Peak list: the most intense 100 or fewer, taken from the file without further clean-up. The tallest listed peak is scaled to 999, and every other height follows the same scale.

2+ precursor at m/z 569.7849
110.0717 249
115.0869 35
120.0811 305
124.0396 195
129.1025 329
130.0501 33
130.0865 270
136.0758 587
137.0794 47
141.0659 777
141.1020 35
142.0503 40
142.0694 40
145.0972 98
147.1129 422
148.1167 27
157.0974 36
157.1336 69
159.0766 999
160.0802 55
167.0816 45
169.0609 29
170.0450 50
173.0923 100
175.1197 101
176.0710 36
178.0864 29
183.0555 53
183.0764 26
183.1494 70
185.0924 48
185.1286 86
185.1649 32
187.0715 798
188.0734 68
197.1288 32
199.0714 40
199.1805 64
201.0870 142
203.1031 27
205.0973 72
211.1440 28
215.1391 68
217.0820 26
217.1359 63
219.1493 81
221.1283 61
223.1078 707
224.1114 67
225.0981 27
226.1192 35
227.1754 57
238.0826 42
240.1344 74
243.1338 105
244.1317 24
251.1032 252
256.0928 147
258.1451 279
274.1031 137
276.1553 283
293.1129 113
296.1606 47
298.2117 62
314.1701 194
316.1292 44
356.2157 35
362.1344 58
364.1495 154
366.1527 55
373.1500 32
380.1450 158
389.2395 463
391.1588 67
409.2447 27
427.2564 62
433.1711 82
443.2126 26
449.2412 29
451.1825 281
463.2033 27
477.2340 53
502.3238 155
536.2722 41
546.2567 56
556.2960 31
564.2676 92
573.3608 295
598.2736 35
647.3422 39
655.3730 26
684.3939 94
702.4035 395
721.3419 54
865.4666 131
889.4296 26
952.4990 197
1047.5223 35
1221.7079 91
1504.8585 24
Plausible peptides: {"GESYEAILEK": 0.99}
Modified residues: none
Theoretical neutral mass: 1137.5554 Da
Matched intensity: 71%
Cleavages seen: 8 of 9
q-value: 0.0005
Neutral mass: 1137.555 Da
Stretches of unproven order: G1-E2
Fragment annotation:
- 147.11: y1
- 276.16: y2
- 389.24: y3
- 502.32: y4
- 573.36: y5
- 702.40: y6
- 865.47: y7
- 952.50: y8
- 187.07: b2
- 274.10: b3
- 129.10: y1-H2O
- 130.09: y1-NH3
- 258.15: y2-H2O
- 684.39: y6-H2O
- 169.06: b2-H2O
- 256.09: b3-H2O
- 159.08: a2
- 157.13: internal-AI-CO
- 173.09: internal-EA-CO
- 183.08: internal-EA-H2O
- 185.13: internal-AI
- 199.07: internal-ES-H2O
- 199.18: internal-IL-CO
- 201.09: internal-EA
- 215.14: internal-LE-CO
- 217.08: internal-ES
- 223.11: internal-SY-CO
- 227.18: internal-IL
- 243.13: internal-LE
- 251.10: internal-SY
- 293.11: internal-YE
- 296.16: internal-EAI-H2O
- 298.21: internal-AIL
- 314.17: internal-EAI
- 356.22: internal-ILE
- 362.13: internal-ESY-H2O
- 364.15: internal-YEA
- 380.15: internal-ESY
- 427.26: internal-EAIL
- 451.18: internal-SYEA
- 477.23: internal-YEAI
- 136.08: imm(Y)
- 137.08: imm(Y) 13C
- 148.12: y1 13C
- 160.08: a2 13C
- 188.07: b2 13C
- 224.11: internal-SY-CO 13C

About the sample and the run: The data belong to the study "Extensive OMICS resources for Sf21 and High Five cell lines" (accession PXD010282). The study's record names Spodoptera frugiperda and Trichoplusia ni. enzyme=trypsin. Fragment m/z values are singly charged equivalents where a charge could be assigned, and as recorded otherwise.